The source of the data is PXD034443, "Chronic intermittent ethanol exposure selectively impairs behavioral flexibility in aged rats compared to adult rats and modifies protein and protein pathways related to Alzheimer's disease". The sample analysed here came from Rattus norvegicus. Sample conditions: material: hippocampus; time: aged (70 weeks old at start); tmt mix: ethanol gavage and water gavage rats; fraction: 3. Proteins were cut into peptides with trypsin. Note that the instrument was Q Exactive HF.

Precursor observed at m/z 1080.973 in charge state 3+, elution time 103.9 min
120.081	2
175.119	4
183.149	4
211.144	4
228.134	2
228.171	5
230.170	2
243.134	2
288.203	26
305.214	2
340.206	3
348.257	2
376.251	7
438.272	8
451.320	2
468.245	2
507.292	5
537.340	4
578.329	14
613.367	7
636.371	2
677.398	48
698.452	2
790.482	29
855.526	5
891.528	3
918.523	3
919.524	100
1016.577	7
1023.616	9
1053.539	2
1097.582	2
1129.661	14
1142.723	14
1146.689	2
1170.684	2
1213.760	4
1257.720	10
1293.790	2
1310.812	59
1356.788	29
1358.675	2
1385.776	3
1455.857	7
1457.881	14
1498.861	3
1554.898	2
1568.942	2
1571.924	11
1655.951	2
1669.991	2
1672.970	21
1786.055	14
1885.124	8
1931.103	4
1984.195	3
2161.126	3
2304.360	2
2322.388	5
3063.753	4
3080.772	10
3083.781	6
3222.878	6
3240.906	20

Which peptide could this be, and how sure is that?
[+304.2071]-AMAVLEPLQVVITNFPAPK[+304.2071]PLDIR
Reliability: 99%

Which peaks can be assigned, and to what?
imm(F) at 120.081, y1 at 175.119, internal PL-CO at 183.149, internal PL at 211.144, internal QV at 228.134, internal LE at 243.134, y2 at 288.203, cleaved tag at 305.214, a1 at 348.257, b1 at 376.251, internal PLQV at 438.272, internal EPLQ at 468.245, b2 at 507.292, internal PLQVV at 537.340, b3 at 578.329, y5 at 613.367, b4 at 677.398, internal PAPK[+304.2071] at 698.452, b5 at 790.482, internal PK[+304.2071]PLD at 855.526, a6 at 891.528, b6 at 919.524, b7 at 1016.577, b8 at 1129.661, y7 at 1142.723, y8 at 1213.760, b9 at 1257.720, y9-NH3 at 1293.790, y9 at 1310.812, b10 at 1356.788, b11 at 1455.857, y10 at 1457.881, y11-NH3 at 1554.898, b12 at 1568.942, y11 at 1571.924, y12-NH3 at 1655.951, b13 at 1669.991, y12 at 1672.970, y13 at 1786.055, y14 at 1885.124, b15 at 1931.103, y15 at 1984.195, y18-H2O at 2304.360, y18 at 2322.388, p at 3240.906